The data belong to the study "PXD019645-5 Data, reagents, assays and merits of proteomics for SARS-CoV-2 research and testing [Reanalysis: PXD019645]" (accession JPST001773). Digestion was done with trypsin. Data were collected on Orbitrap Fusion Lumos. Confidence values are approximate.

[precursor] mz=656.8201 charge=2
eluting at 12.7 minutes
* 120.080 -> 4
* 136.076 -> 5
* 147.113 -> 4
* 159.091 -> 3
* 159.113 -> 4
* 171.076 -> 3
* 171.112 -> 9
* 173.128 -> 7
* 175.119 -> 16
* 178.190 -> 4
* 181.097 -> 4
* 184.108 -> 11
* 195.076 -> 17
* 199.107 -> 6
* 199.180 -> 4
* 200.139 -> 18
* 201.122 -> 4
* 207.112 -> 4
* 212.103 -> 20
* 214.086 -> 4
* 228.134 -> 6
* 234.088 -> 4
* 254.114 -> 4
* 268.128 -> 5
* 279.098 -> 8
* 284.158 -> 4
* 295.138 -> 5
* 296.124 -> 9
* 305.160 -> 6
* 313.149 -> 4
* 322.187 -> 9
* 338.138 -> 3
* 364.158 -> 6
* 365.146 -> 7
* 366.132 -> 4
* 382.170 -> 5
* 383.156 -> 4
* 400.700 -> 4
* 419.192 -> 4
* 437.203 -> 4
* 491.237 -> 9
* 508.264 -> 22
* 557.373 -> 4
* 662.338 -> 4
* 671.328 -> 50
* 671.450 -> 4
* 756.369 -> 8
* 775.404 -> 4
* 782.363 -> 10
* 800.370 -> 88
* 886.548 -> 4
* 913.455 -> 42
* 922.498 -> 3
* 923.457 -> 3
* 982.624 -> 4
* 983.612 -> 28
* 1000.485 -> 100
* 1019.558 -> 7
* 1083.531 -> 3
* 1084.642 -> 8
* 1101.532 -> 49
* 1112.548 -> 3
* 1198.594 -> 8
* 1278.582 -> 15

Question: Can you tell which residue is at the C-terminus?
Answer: Arginine, i.e. R.

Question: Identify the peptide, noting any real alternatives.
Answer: NPTSIEYWFR (prob. 99%)

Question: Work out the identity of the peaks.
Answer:
| m/z | ion |
|---|---|
| 120.080 | immonium F |
| 136.076 | immonium Y |
| 159.091 | immonium W |
| 171.112 | int. PT-CO |
| 173.128 | int. SI-CO |
| 175.119 | y1 |
| 181.097 | int. PT-H2O |
| 184.108 | a2 |
| 195.076 | b2-NH3 |
| 199.107 | int. PT |
| 201.122 | int. SI |
| 212.103 | b2 |
| 295.138 | b3-H2O |
| 296.124 | b3-NH3 |
| 305.160 | y2-NH3 |
| 313.149 | b3 |
| 322.187 | y2 |
| 382.170 | b4-H2O |
| 383.156 | b4-NH3 |
| 491.237 | y3-NH3 |
| 508.264 | y3 |
| 671.328 | y4 |
| 782.363 | y5-H2O |
| 800.370 | y5 |
| 913.455 | y6 |
| 1000.485 | y7 |
| 1083.531 | y8-H2O |
| 1101.532 | y8 |
| 1198.594 | y9 |

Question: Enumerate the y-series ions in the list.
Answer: y1, y2, y3, y4, y5, y6, y7, y8 and y9.